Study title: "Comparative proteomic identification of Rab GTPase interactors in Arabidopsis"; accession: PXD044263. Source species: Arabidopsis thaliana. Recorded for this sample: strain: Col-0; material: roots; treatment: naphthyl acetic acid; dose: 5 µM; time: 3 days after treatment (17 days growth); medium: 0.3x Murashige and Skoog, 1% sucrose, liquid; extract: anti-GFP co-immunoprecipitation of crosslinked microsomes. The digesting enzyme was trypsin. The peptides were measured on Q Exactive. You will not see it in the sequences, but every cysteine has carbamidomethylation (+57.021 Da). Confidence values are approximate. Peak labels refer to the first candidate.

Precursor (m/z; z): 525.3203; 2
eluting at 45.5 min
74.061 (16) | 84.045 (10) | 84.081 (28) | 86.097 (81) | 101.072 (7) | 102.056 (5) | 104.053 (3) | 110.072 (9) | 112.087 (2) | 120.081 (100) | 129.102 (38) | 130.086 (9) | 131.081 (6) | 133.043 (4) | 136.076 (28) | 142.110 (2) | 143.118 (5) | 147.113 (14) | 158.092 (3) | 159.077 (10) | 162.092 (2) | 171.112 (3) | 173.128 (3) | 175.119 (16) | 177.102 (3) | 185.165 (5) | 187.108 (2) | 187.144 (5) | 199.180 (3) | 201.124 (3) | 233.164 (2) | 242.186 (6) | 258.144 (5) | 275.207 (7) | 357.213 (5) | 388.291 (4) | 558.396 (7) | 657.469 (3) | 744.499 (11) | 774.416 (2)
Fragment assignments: 147.113 (y1 +K); 275.207 (y2 +K); 388.291 (y3 +L); 558.396 (y5 +AV); 657.469 (y6 +V); 744.499 (y7 +S); 159.077 (b2 +TG); 129.102 (y1-H2O); 130.086 (y1-NH3); 74.061 (a1); 131.081 (a2); 143.118 (internal VA-CO); 171.112 (internal VA); 187.108 (internal SV); 242.186 (internal LK); 258.144 (internal SVA); 357.213 (internal SVAV); 84.081 (imm. K-NH3); 86.097 (imm. L/I); 120.081 (imm. F)
Interpretation: TGFSVAVLKK (99%)
Chemical formula: C49H84N12O13 | Bond coverage: 7 of 9 | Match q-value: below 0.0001 | Precursor neutral mass: 1048.626 Da